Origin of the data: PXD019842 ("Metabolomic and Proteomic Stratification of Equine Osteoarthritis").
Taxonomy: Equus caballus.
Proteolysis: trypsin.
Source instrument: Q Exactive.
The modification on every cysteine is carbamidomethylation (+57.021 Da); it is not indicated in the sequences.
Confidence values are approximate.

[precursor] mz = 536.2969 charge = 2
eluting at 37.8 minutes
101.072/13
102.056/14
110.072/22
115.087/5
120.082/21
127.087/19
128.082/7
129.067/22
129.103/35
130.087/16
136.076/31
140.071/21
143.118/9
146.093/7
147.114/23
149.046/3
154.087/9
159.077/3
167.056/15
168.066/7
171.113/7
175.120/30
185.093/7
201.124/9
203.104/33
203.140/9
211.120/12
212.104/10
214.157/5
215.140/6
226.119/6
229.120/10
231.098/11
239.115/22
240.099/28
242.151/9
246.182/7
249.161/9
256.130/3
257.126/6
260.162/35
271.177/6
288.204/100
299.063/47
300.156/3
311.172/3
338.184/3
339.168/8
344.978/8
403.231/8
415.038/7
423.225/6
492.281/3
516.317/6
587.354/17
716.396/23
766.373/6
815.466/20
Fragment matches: y1 +R (175.120); y2 +I (288.204); y3 +D (403.231); y4 +I (516.317); y5 +A (587.354); y6 +E (716.396); y7 +V (815.466); b2 +QQ (257.126); y2-NH3 (271.177); b2-H2O (239.115); b2-NH3 (240.099); b3-H2O (338.184); b3-NH3 (339.168); b7-H2O (766.373); a1 (101.072); VEA internal (300.156); immonium E (102.056)
Proposed peptide: QQVEAIDIR (99%)
Modified residues: none
Chemical formula: C45H78N14O16
Mass error: +6.7 ppm
Intensity explained: 37%
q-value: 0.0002
Protein: Apolipoprotein B (APOB, A0A3Q2HRX3)
Location: 2281-2289
Taxon: Equus caballus
Observed mass: 1070.579 Da
Residues whose order the peaks leave open: none